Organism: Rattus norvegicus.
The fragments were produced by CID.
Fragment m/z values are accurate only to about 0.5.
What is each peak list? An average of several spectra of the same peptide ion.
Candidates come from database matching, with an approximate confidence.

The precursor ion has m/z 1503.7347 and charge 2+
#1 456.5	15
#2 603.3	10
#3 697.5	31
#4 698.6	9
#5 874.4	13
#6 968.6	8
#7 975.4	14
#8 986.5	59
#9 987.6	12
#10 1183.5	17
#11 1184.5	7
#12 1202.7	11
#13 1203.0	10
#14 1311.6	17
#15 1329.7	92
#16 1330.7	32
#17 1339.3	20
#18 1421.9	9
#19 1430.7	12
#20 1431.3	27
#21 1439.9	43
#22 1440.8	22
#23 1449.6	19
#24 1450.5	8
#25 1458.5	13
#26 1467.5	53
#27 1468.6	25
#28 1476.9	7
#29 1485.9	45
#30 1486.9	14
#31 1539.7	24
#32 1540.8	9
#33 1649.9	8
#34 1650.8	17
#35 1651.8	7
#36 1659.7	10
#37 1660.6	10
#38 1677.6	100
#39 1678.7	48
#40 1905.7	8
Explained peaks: y4 (456.5); b5 (603.3); y6 (697.5); y6 iso1 (698.6); y9-H2O (968.6); b8 (975.4); y9 (986.5); y9 iso1 (987.6); y21++ (1202.7); y12-H2O or a11 (1311.6); y12 (1329.7); y12 iso1 (1330.7); b11 (1339.3); b25++ or y25-H2O++ (1430.7); y25++ (1439.9); b12-H2O (1449.6); b12 (1467.5); b12 iso1 (1468.6); y14 (1539.7); y14 iso1 (1540.8); y15-H2O (1649.9); y15-NH3 (1650.8); y15-NH3 iso1 (1651.8); b14-H2O (1659.7); b14-H2O iso1 (1660.6); b14 (1677.6); b14 iso1 (1678.7); b16 (1905.7)
Proposed sequence: KTEEDLC[Carbamidomethyl]VGC[Carbamidomethyl]FQPIPMDSSDLKPVLK
Probability correct: 0.90
Elemental formula: C130H212N32O43S3 | Monoisotopic mass: 3005.4548 Da | Cleavages seen: 10 of 25 | Order not shown by the fragments: T2-D5, L6-V8, G9-F11, P13-I14, P15-M16, S18-D20, L21-K22, P23-K26